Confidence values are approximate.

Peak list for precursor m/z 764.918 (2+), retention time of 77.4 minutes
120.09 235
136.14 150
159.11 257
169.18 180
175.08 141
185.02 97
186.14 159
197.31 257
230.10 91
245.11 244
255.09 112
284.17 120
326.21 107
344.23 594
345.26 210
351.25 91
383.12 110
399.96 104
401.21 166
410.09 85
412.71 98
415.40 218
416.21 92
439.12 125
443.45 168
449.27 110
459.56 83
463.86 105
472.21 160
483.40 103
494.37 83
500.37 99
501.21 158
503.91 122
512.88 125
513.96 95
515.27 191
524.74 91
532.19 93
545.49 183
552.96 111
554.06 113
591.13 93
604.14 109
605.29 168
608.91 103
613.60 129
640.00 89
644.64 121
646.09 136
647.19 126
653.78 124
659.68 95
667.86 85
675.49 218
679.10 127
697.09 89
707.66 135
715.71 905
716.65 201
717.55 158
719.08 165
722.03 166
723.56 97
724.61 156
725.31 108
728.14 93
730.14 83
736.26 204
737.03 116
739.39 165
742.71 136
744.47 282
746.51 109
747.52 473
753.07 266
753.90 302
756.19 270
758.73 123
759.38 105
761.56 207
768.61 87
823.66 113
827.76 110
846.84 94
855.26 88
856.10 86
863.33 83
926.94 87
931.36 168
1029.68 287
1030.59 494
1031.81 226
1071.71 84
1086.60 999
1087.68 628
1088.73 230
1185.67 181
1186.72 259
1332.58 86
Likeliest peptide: VPFVGPWAAGTGITR, high
Elemental formula: C72H109N19O18
Backbone bonds with an ion: 8 of 14
Fragment ions:
120.09  imm(F)
159.11  imm(W)
169.18  a2
175.08  y1
197.31  b2
326.21  b3-H2O
344.23  b3
415.40  a4
443.45  b4
500.37  b5
675.49  y7
715.71  y14²⁺
746.51  y8
756.19  prec-H2O²⁺
1029.68  y10
1086.60  y11
1087.68  y11+i
1185.67  y12

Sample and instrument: The sample originates from Methylorubrum extorquens PA1. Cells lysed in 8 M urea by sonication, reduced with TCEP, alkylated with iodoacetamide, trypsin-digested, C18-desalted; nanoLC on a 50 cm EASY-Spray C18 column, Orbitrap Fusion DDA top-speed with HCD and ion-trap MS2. Digest: trypsin. The peptide ions were fragmented by HCD; the mass spectrometer was Orbitrap Fusion. Fragment m/z values are accurate only to about 0.5.